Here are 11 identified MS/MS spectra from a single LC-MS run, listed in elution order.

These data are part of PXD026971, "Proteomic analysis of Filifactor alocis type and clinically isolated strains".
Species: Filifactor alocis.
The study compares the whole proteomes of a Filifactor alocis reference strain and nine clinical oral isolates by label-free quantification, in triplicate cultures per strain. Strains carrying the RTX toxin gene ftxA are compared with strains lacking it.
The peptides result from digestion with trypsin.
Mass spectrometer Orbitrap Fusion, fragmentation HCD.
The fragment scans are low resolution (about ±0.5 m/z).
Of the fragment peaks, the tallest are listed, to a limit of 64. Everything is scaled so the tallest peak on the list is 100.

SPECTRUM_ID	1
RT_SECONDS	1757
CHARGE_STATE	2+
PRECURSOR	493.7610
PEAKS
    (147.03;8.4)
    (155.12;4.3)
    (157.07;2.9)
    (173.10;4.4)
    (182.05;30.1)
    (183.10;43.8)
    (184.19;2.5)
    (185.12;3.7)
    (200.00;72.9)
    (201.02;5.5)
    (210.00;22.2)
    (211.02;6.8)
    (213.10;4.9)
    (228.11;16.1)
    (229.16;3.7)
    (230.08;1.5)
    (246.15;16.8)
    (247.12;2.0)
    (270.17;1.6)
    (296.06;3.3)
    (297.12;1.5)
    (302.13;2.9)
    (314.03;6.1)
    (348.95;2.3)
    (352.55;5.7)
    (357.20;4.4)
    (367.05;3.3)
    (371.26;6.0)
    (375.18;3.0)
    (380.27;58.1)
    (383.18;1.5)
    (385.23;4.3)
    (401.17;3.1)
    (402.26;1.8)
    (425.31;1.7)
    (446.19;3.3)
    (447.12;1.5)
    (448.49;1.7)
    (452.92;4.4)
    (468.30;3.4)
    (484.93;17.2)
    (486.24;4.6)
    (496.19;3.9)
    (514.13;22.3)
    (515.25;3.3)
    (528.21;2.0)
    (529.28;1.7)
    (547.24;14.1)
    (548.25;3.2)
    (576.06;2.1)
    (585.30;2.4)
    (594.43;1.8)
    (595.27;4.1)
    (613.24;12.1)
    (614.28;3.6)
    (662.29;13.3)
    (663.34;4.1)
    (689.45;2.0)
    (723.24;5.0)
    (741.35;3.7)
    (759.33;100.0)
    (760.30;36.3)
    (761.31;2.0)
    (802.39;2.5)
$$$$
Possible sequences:
- QVPDTAEVK | 99%
Monoisotopic mass: 985.5080 Da | Protein match: Electron transfer flavoprotein small subunit (HMPREF0389_00743, D6GPX0) | Position in protein: 9-17
Peak identities:
147.03: y1
200.00: a2
210.00: b2-H2O
228.11: b2
246.15: y2
357.20: y3-H2O
375.18: y3
380.27: y7++
446.19: y4
484.93: parent-H2O++
547.24: y5
548.25: y5 isotope
595.27: b6-NH3
662.29: y6
663.34: y6 isotope
723.24: b7-H2O
759.33: y7
760.30: y7 isotope

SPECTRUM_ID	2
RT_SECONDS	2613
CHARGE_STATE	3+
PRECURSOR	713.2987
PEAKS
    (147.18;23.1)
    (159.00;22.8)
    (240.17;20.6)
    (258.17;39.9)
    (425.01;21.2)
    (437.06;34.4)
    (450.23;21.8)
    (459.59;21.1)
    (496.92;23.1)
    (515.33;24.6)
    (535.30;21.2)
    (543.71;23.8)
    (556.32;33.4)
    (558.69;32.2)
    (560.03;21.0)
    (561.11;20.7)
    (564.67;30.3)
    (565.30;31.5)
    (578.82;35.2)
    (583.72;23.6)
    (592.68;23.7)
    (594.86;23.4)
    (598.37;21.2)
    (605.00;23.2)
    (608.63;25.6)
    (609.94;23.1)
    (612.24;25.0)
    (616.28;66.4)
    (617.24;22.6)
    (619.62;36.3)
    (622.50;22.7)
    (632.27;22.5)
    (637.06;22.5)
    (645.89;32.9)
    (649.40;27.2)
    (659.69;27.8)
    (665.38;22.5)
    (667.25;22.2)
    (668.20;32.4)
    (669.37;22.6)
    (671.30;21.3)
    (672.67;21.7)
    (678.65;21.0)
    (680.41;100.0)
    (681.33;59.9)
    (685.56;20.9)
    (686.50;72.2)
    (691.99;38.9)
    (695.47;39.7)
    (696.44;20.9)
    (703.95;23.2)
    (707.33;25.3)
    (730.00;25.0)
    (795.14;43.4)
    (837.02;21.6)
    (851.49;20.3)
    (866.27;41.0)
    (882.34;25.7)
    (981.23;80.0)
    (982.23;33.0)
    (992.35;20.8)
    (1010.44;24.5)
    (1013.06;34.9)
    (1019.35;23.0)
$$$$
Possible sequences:
- LGETHEGASQM[+15.9949]DWM[+15.9949]EQEK | 99%
Monoisotopic mass: 2136.8728 Da | Protein match: Elongation factor G (fusA, D6GR12) | Position in protein: 40-57
Peak identities:
147.18: y1
159.00: imm(W)
564.67: y8++
637.06: b12++
667.25: b6
672.67: y10++
680.41: y5
730.00: b13++
795.14: b8
866.27: y6
882.34: b9
981.23: y7
982.23: y7 isotope
992.35: b10-H2O
1010.44: b10
1013.06: y17++

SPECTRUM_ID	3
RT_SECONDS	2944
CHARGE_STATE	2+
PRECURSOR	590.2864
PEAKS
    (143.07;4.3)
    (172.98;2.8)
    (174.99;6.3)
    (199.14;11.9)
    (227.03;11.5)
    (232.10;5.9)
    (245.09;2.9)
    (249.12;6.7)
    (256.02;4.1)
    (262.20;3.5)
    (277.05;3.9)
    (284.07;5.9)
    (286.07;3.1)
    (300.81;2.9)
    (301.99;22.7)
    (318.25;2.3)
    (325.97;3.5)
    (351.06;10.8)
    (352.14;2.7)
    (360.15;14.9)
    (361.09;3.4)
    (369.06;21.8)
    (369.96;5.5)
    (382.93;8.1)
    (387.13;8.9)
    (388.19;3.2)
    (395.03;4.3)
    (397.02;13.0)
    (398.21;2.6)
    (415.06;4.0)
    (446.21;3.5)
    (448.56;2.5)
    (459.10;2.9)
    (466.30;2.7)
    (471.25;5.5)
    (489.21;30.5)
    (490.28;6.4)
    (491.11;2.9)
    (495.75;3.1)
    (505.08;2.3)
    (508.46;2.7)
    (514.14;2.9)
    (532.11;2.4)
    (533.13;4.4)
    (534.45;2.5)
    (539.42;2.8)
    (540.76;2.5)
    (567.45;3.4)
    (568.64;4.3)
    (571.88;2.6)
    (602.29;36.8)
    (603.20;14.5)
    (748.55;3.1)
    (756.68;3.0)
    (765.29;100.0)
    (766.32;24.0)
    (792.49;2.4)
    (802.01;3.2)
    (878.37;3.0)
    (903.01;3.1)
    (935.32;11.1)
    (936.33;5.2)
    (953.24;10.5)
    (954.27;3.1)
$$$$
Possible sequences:
- EDGIYLEQGR | 99%
Monoisotopic mass: 1178.5568 Da | Protein match: glutamine synthetase (glnA, D6GSB7) | Position in protein: 464-473
Peak identities:
174.99: y1
227.03: b2-H2O
232.10: y2
245.09: b2
284.07: b3-H2O
301.99: b3
360.15: y3
361.09: y3 isotope
387.13: a4
397.02: b4-H2O
398.21: b4-H2O isotope
415.06: b4
471.25: y4-H2O
489.21: y4
490.28: y4 isotope
602.29: y5
603.20: y5 isotope
765.29: y6
766.32: y6 isotope
878.37: y7
935.32: y8
936.33: y8 isotope

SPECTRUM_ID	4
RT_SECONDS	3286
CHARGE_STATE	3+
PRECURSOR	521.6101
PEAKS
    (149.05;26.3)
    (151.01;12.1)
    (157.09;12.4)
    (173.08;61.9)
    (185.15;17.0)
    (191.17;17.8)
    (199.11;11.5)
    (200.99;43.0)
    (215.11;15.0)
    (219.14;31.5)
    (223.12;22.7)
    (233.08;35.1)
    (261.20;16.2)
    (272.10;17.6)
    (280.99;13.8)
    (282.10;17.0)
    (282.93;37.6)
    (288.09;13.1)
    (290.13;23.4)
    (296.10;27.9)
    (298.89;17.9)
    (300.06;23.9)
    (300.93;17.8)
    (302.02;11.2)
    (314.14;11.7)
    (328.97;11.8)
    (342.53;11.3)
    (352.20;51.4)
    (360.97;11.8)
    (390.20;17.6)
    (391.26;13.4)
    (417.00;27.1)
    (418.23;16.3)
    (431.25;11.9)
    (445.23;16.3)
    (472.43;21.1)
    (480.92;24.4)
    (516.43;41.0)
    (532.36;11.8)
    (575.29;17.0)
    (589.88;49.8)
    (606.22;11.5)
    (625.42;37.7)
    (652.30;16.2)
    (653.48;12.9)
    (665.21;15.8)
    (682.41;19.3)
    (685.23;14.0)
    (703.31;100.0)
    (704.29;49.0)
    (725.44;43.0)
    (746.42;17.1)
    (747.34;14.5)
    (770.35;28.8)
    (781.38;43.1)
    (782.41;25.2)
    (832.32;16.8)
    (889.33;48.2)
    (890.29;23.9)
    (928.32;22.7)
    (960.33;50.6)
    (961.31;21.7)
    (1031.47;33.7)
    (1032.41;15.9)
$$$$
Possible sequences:
- ISLAFAAGEPTDSRK | 99%
Monoisotopic mass: 1561.8100 Da | Protein match: R-phenyllactate dehydratase, medium subunit (fldB, D6GTN5) | Position in protein: 105-119
Peak identities:
173.08: a2
200.99: b2
296.10: b3-H2O
314.14: b3
352.20: y6++
390.20: y3
445.23: y8++
480.92: y9++
516.43: y10++
532.36: b5
575.29: a6
589.88: y11++
606.22: y5
625.42: y12++
685.23: y6-H2O
703.31: y6
704.29: y6 isotope
725.44: y14++
832.32: y7
889.33: y8
890.29: y8 isotope
960.33: y9
961.31: y9 isotope
1031.47: y10
1032.41: y10 isotope

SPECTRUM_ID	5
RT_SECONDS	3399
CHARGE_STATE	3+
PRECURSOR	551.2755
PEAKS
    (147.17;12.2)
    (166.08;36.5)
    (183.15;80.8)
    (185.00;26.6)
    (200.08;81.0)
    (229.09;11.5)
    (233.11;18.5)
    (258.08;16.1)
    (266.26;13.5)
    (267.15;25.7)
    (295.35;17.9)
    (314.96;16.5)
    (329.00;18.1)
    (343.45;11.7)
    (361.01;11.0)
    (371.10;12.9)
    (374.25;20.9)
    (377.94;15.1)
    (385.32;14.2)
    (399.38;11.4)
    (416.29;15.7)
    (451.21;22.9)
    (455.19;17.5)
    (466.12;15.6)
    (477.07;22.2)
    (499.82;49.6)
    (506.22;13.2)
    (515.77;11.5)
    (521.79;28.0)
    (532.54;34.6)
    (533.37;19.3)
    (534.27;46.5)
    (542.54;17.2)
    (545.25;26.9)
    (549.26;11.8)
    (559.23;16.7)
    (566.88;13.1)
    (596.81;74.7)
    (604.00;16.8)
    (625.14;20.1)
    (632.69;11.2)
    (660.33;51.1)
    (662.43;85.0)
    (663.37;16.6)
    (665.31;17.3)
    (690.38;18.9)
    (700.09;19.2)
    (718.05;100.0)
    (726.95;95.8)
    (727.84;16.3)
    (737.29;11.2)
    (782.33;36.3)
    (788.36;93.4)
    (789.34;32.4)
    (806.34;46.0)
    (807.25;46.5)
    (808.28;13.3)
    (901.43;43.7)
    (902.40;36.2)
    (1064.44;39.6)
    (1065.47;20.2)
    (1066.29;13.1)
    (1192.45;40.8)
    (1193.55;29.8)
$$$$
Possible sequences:
- AQEMGAYLQDELRK | 99%
Monoisotopic mass: 1650.8036 Da | Protein match: Acetylornithine aminotransferase (argD, D6GTY0) | Position in protein: 313-326
Peak identities:
147.17: y1
200.08: b2
329.00: b3
416.29: y3
451.21: y7++
532.54: y8++
545.25: y4
559.23: y9-H2O++
596.81: y10++
660.33: y5
662.43: y11++
726.95: y12++
788.36: y6
789.34: y6 isotope
901.43: y7
1064.44: y8
1065.47: y8 isotope
1192.45: y10
1193.55: y10 isotope

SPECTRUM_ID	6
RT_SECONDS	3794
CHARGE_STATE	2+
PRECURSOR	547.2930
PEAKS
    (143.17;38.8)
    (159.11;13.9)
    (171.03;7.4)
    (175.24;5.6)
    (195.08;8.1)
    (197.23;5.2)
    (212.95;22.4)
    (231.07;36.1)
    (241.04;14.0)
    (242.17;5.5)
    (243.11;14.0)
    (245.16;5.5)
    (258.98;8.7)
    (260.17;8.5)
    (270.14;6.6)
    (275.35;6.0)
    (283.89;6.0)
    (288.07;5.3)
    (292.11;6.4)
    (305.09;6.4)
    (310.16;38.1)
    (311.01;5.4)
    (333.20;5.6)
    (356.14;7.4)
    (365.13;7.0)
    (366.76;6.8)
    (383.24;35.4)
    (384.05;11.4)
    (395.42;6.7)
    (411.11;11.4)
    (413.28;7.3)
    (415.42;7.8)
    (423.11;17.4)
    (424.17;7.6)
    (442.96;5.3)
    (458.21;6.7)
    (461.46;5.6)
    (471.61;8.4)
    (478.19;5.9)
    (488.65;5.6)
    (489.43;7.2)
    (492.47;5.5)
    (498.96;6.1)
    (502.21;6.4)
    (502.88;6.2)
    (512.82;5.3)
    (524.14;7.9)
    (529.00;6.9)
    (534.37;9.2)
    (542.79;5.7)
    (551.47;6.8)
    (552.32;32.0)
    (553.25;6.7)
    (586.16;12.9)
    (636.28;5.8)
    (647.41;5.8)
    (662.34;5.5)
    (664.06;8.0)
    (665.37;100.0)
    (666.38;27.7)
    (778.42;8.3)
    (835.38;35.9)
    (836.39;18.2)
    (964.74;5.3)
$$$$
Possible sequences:
- EEGIIEIYK | 99%
Monoisotopic mass: 1092.5703 Da | Protein match: DNA-directed RNA polymerase subunit beta (rpoB, E8RK56) | Position in protein: 237-245
Peak identities:
231.07: a2
241.04: b2-H2O
258.98: b2
288.07: a3
292.11: y2-H2O
310.16: y2
333.20: y5++
411.11: b4-H2O
423.11: y3
524.14: b5-H2O
534.37: y4-H2O
552.32: y4
553.25: y4 isotope
647.41: y5-H2O
665.37: y5
666.38: y5 isotope
778.42: y6
835.38: y7
836.39: y7 isotope

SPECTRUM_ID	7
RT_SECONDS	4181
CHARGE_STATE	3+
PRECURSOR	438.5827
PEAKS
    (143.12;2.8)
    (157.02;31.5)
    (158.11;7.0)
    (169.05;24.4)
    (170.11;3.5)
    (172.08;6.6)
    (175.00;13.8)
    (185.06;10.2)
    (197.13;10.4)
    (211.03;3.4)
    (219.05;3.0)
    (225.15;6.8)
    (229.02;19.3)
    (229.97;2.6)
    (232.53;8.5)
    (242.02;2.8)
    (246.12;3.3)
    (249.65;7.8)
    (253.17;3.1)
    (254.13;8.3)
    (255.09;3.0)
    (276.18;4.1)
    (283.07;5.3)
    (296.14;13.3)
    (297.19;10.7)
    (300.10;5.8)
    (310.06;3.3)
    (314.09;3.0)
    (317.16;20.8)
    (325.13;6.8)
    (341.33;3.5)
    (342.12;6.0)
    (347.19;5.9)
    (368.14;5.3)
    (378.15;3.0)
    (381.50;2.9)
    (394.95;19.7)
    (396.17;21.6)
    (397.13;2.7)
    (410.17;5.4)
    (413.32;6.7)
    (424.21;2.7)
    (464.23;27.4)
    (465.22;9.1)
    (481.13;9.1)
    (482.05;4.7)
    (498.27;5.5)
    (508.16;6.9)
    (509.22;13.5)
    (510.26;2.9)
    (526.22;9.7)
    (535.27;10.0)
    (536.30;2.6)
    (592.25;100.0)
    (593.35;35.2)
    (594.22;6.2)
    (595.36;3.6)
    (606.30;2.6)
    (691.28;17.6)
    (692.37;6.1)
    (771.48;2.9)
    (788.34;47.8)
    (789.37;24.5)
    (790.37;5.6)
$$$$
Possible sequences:
- ALGNGIPVGAFAAR | 99%
Monoisotopic mass: 1312.7252 Da | Protein match: Acetylornithine aminotransferase (argD, D6GTY0) | Position in protein: 258-271
Peak identities:
157.02: a2 or y1-H2O
175.00: y1
185.06: b2
229.02: y2-NH3
232.53: y4++
242.02: b3
246.12: y2
300.10: y3-NH3
317.16: y3
394.95: y8++
396.17: b5-NH3
397.13: b5-NH3 isotope
464.23: y4
465.22: y4 isotope
509.22: b6-NH3
510.26: b6-NH3 isotope
526.22: b6
535.27: y5
536.30: y5 isotope
592.25: y6
593.35: y6 isotope
691.28: y7
692.37: y7 isotope
788.34: y8
789.37: y8 isotope

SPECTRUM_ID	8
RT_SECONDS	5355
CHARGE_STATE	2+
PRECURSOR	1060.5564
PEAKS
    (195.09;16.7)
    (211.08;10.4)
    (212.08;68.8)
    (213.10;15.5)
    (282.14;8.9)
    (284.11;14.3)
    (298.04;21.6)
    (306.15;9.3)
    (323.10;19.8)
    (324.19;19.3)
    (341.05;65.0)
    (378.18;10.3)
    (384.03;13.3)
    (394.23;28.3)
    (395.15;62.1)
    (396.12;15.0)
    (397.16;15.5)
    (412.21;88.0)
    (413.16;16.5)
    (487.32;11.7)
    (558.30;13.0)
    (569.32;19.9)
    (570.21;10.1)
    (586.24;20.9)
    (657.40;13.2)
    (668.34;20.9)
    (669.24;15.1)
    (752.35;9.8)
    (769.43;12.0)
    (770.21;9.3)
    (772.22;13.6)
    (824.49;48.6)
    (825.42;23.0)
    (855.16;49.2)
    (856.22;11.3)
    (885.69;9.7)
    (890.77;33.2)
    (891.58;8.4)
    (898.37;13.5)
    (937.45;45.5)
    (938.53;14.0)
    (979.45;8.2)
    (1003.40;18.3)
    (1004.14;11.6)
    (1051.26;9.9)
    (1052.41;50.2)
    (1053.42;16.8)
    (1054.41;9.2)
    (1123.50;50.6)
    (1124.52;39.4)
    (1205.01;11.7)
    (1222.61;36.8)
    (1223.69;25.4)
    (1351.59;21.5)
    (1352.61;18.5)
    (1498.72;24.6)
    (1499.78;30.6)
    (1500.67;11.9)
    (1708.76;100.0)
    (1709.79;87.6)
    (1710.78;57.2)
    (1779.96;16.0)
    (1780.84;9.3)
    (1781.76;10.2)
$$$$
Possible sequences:
- NPEAPIFEVADIGVVGDLHK | 99%
Monoisotopic mass: 2119.0950 Da | Protein match: Electron transfer flavoprotein FAD-binding domain protein (etfA, D6GPW9) | Position in protein: 291-310
Peak identities:
195.09: b2-NH3
212.08: b2
284.11: y2
323.10: b3-H2O
341.05: b3
384.03: a4
394.23: b4-H2O
395.15: b4-NH3
396.12: b4-NH3 isotope
397.16: y3
412.21: b4
413.16: b4 isotope
569.32: y5
668.34: y6
752.35: b7-NH3
769.43: b7
824.49: y8
825.42: y8 isotope
855.16: y16++
890.77: y17++
898.37: b8
937.45: y9
938.53: y9 isotope
979.45: b9-H2O
1003.40: y19++
1052.41: y10
1053.42: y10 isotope
1123.50: y11
1124.52: y11 isotope
1222.61: y12
1223.69: y12 isotope
1351.59: y13
1352.61: y13 isotope
1498.72: y14
1708.76: y16
1709.79: y16 isotope
1779.96: y17
1780.84: y17 isotope

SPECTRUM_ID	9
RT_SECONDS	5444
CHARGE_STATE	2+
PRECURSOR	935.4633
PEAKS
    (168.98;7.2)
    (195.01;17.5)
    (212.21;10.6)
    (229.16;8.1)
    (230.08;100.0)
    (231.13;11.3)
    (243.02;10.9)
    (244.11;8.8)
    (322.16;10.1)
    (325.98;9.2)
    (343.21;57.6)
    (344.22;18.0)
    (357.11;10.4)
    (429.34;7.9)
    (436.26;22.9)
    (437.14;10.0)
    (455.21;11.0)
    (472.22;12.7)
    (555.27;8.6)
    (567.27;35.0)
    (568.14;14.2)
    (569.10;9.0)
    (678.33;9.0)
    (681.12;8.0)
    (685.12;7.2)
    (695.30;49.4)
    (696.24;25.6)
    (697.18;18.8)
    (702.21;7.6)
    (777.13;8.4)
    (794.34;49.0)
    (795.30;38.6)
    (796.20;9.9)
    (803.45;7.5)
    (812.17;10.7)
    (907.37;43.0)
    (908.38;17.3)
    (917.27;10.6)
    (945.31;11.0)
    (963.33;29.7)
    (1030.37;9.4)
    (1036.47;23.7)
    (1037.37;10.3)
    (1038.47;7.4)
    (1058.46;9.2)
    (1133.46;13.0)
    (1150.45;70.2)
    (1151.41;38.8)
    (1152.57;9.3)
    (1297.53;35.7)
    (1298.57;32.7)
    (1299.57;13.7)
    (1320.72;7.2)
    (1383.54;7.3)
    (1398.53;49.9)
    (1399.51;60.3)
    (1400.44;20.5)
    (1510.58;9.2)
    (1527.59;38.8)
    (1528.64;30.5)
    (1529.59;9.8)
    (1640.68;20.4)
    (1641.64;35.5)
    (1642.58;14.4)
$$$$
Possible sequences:
- TQLETFNEIVQMNRF | 99%
Monoisotopic mass: 1868.9091 Da | Protein match: 2-hydroxyglutaryl-CoA dehydratase D-component (hgdB, D6GTN6) | Position in protein: 368-382
Peak identities:
230.08: b2
322.16: y2
325.98: b3-NH3
343.21: b3
436.26: y3
455.21: b4-NH3
472.22: b4
555.27: b5-H2O
567.27: y4
568.14: y4 isotope
695.30: y5
696.24: y5 isotope
702.21: b6-H2O
794.34: y6
907.37: y7
908.38: y7 isotope
945.31: b8-H2O
963.33: b8
1036.47: y8
1037.37: y8 isotope
1058.46: b9-H2O
1133.46: y9-NH3
1150.45: y9
1151.41: y9 isotope
1297.53: y10
1298.57: y10 isotope
1398.53: y11
1510.58: y12-NH3
1527.59: y12
1528.64: y12 isotope
1640.68: y13

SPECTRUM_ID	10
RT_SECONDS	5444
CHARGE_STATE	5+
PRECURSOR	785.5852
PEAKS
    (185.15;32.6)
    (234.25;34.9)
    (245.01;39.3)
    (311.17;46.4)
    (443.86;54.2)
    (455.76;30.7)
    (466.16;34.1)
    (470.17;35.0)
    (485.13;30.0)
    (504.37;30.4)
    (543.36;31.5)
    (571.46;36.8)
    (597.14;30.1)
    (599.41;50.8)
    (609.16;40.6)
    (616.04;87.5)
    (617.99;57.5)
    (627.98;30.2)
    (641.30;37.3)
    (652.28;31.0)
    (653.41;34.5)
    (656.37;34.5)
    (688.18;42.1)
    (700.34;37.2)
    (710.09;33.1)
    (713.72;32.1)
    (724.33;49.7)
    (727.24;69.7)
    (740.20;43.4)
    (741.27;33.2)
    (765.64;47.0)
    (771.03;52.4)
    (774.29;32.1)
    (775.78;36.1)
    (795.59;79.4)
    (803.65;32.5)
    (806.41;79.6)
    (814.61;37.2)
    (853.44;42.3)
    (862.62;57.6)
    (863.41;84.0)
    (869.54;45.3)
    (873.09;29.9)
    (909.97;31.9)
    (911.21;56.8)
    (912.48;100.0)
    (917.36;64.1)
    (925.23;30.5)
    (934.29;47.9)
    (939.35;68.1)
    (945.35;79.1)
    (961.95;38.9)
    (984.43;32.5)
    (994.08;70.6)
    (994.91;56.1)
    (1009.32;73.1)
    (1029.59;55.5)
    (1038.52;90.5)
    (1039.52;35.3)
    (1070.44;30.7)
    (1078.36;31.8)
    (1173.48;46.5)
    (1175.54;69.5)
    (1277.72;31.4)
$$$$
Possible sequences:
- RLAEEQPDKYPVNPNDAYVLGMLHDIGYQFTDSK | 90%
Monoisotopic mass: 3922.8836 Da | Protein match: HDIG domain protein (HMPREF0389_01446, D6GTK8) | Position in protein: 20-53
Peak identities:
470.17: b4
597.14: y5
727.24: b6
771.03: b13++
939.35: b8
945.35: y8
994.08: y17++
1029.59: y18++
1173.48: y10

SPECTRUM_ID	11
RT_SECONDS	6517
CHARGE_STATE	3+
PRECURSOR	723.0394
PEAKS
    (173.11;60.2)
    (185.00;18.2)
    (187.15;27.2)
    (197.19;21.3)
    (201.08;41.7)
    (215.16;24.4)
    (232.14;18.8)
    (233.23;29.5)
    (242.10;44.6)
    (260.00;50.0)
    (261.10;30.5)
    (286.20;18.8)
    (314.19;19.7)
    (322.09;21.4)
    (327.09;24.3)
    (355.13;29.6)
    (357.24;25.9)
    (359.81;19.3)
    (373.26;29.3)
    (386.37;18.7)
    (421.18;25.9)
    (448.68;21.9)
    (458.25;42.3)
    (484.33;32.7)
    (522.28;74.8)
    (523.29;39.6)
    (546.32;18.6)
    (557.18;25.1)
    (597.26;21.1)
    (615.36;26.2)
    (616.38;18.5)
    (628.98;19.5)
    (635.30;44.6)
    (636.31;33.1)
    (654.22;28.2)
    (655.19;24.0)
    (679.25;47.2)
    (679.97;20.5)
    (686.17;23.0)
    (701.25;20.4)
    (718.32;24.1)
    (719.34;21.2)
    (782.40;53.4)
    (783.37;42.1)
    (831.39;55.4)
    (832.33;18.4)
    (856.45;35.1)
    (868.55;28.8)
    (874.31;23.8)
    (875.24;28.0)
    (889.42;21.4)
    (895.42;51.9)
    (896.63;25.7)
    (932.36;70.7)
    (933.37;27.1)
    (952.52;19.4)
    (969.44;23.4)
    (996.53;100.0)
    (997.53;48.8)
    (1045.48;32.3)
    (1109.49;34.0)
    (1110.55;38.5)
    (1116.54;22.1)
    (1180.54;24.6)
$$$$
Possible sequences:
- DGSIDSVAELALTLM[+15.9949]LTVM[+15.9949]R | 99%
Monoisotopic mass: 2166.0912 Da | Protein match: 2-oxoglutarate reductase (pdxB, D6GSV7) | Position in protein: 93-112
Peak identities:
173.11: b2
232.14: a3
242.10: b3-H2O
260.00: b3
322.09: y2
355.13: b4-H2O
373.26: b4 or b8++
421.18: y3
522.28: y4
557.18: b6-H2O
635.30: y5
782.40: y6
874.31: b9
895.42: y7
969.44: b10-H2O
996.53: y8
997.53: y8 isotope
1109.49: y9
1180.54: y10